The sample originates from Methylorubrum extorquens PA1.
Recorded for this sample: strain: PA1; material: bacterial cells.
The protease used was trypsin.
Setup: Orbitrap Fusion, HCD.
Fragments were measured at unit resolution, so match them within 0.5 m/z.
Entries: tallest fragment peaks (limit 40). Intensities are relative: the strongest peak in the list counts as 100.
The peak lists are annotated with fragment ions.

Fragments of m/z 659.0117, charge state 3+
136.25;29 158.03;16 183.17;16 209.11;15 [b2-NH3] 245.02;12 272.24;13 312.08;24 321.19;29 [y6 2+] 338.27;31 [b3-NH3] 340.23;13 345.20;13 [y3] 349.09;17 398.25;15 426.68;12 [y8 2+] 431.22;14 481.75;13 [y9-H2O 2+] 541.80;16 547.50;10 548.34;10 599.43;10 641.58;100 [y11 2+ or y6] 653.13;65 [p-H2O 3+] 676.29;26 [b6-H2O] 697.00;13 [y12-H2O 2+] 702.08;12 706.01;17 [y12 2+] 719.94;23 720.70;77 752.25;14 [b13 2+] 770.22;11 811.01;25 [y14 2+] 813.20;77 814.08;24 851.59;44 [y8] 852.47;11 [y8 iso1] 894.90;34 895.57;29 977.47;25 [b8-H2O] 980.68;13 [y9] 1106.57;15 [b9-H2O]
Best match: QPEPIEWDEPLPAKTPK
Confidence: near certain
Also possible: none
Formula: C91H139N21O28
Theoretical neutral mass: 1974.0098 Da
Precursor error: +1.7 ppm
Explained intensity: 49%
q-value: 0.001
Order not fixed by the main ion series: Q1-E3, P4-I5, E6-D8, P10-L11, P12-A13, T15-K17